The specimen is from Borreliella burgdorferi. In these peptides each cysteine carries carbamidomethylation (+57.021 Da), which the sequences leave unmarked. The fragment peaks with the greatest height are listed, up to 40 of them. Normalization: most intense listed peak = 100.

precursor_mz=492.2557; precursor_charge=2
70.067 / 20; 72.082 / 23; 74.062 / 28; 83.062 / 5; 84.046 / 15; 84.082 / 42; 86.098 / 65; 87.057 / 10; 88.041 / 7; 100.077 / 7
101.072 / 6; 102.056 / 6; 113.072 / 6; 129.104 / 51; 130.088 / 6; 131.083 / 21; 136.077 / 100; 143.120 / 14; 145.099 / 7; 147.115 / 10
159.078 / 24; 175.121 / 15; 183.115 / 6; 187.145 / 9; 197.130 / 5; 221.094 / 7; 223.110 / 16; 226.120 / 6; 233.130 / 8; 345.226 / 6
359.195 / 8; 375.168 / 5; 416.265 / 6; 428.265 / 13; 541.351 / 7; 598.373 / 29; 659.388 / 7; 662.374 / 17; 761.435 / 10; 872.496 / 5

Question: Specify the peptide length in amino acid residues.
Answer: Residue count: 9.

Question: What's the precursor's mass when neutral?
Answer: 982.497 Da, obtained as 2 × (m/z − 1.00728).

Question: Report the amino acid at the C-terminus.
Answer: Residue: arginine (R).

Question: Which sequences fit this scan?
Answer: ASYGIM[+15.9949]VAR
Reliability: 0.99

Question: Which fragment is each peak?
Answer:
72.08: immonium V
86.10: immonium L/I
131.08: a2
136.08: immonium Y
159.08: b2
175.12: y1
221.09: int. YG
345.23: y3
428.27: y4-CH4SO
541.35: y5-CH4SO
598.37: y6-CH4SO
662.37: y6
761.44: y7-CH4SO